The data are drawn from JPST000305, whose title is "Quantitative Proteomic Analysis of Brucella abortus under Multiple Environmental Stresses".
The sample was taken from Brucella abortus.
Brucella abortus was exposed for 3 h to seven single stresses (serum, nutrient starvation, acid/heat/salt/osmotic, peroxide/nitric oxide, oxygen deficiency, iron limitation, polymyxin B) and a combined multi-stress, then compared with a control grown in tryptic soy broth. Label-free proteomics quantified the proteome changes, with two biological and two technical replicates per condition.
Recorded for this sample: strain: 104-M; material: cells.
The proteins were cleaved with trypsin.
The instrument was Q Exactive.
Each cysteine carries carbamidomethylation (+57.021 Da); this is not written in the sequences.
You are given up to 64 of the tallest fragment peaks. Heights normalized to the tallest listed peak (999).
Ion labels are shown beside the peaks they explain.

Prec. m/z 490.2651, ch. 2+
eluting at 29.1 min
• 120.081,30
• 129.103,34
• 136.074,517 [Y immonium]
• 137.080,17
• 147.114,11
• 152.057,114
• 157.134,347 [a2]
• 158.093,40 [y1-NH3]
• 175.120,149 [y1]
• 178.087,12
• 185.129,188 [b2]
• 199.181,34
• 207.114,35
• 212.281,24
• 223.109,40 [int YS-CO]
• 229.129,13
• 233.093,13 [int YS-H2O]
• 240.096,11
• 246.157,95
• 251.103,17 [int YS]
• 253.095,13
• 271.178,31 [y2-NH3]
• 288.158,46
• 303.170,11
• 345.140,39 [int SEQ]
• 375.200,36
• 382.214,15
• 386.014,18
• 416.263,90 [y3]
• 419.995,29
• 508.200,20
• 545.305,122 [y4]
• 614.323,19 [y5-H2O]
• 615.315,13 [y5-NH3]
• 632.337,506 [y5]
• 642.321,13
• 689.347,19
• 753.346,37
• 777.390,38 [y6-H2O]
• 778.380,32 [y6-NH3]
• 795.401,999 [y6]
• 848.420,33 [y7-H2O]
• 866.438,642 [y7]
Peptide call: IAYSEQIR (near certain, 99%)
Modifications: none | Theoretical neutral mass: 978.5134 Da | Taxon: Brucella abortus | Precursor neutral mass: 978.516 Da | Residues the ladder does not order: Q6-I7